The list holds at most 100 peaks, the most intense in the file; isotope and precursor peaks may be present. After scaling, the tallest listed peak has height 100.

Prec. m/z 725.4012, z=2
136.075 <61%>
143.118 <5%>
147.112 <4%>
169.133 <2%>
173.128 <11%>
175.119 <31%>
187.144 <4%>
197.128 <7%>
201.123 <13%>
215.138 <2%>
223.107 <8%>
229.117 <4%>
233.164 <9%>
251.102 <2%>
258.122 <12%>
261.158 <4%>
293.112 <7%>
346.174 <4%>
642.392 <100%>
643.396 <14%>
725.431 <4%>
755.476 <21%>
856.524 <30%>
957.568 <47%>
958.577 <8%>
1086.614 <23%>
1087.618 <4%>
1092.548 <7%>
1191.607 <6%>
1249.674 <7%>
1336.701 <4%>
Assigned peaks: y1+ at 175.119 | y6+ at 642.392 | y7+ at 755.476 | y8+ at 856.524 | y9+ at 957.568 | y10+ at 1086.614 | y11+ at 1249.674 | y12+ at 1336.701 | b2+ at 201.123 | b3-H2O+ at 346.174 | a2+ at 173.128 | internal PV-CO at 169.133 | internal TL-CO at 187.144 | internal PV at 197.128 | internal TL at 215.138 | internal SY-CO at 223.107 | internal SY at 251.102 | internal YE at 293.112 | imm(Y) at 136.075 | y6+ isotope at 643.396 | y9+ isotope at 958.577 | y10+ isotope at 1087.618
Interpretation: ISYETTLPVGTLR, very strong
Elemental formula: C65H108N16O21 | Precursor mass error: +0.2 ppm | Matched intensity: 88% | Observed mass: 1448.788 Da | Specificity: one end was not made by the enzyme | Order not fixed by the main ion series: P8-L12

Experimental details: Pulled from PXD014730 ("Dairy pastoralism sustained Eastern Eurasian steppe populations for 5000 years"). Recorded for this sample: organism: Homo sapiens (ancient); material: dental calculus; extract: demineralized, SP3 protein extraction. Peptides were generated by digestion with trypsin. Measured on Q Exactive.